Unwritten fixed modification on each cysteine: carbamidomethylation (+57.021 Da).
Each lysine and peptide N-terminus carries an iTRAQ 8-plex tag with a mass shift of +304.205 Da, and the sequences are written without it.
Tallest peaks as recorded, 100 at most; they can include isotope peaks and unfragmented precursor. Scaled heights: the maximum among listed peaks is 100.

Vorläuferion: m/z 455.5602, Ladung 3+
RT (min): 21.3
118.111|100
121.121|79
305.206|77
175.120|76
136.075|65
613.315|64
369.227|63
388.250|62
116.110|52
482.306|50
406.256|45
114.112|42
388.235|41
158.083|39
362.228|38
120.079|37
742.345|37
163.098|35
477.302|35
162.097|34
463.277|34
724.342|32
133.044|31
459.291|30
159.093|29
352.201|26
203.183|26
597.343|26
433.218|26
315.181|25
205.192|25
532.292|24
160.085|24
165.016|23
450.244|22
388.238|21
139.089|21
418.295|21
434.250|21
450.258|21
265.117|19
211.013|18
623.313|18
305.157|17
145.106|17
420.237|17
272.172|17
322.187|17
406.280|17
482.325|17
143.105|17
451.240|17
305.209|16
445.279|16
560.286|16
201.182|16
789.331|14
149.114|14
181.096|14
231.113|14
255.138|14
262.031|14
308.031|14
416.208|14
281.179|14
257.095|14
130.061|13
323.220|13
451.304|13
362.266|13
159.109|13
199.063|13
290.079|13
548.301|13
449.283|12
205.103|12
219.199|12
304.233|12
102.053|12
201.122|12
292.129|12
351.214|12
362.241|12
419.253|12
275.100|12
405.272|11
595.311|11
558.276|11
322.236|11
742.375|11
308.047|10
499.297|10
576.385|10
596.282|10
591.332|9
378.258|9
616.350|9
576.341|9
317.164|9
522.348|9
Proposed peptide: TGCEYQFR, probability 0.90
Calculated monoisotopic mass: 1363.6497 Da
Precursor mass error: +6.6 ppm
Protein match: Titin (TTN, A0ABI8A553)
Protein positions: 24450-24457
Precursor neutral mass: 1363.659 Da
Peak labels: 175.120 = y1, 322.187 = y2, 450.244 = y3, 613.315 = y4, 742.345 = y5, 406.256 = b1, 463.277 = b2, 623.313 = b3, 305.157 = y2-NH3, 433.218 = y3-NH3, 596.282 = y4-NH3, 724.342 = y5-H2O, 445.279 = b2-H2O, 378.258 = a1, 595.311 = a3, 136.075 = immonium Y, 305.209 = intact tag, 114.112 = tag reporter, 116.110 = tag reporter, 118.111 = tag reporter, 121.121 = tag reporter

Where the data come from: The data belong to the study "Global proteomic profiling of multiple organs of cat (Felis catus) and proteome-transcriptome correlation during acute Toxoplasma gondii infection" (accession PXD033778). The sample is from Felis catus. Sample details: time: 7 days post-infection. The protein sample was treated with trypsin for digestion. Mass spectrometer used: TripleTOF 5600.